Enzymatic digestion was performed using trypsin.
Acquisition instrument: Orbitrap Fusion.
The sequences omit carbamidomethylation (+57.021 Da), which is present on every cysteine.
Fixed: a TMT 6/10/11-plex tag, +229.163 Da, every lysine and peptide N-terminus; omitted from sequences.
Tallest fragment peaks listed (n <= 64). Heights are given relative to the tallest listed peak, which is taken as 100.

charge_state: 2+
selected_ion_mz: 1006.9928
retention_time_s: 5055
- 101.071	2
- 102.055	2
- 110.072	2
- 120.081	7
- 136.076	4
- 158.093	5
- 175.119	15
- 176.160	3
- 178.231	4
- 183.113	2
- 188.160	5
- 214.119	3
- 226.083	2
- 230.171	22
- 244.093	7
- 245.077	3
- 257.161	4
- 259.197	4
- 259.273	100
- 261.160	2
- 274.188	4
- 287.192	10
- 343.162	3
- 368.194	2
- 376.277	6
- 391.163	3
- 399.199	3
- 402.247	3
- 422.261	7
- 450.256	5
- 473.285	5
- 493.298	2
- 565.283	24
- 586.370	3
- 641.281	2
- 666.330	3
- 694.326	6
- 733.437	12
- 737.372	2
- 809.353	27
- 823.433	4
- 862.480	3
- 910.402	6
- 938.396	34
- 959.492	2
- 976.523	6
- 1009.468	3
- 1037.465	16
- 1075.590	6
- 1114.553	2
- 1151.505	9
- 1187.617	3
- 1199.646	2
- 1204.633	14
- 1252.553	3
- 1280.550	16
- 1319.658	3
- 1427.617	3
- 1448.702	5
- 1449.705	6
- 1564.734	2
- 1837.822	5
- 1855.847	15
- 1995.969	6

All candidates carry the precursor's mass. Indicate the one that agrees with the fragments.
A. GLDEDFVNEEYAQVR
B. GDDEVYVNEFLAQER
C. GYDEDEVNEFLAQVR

C fits best.

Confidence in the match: confident
Annotation: 101.07: immonium Q | 102.06: immonium E | 120.08: immonium F | 136.08: immonium Y | 158.09: y(1)-NH3 | 175.12: y(1) | 214.12: internal VN | 226.08: internal NE-H2O | 230.17: intact tag | 244.09: internal NE | 245.08: internal DE | 257.16: y(2)-NH3 | 259.20: a(1) | 261.16: internal FL | 274.19: y(2) | 287.19: b(1) | 343.16: internal EVN | 391.16: internal NEF | 402.25: y(3) | 422.26: a(2) | 450.26: b(2) | 473.29: y(4) | 565.28: b(3) | 586.37: y(5) | 666.33: a(4) | 694.33: b(4) | 733.44: y(6) | 809.35: b(5) | 862.48: y(7) | 910.40: a(6) | 938.40: b(6) | 959.49: y(8)-NH3 | 976.52: y(8) | 1009.47: a(7) | 1037.47: b(7) | 1075.59: y(9) | 1151.51: b(8) | 1187.62: y(10)-NH3 | 1204.63: y(10) | 1252.55: a(9) | 1280.55: b(9) | 1319.66: y(11) | 1427.62: b(10) | 1448.70: y(12) | 1449.71: y(12) iso1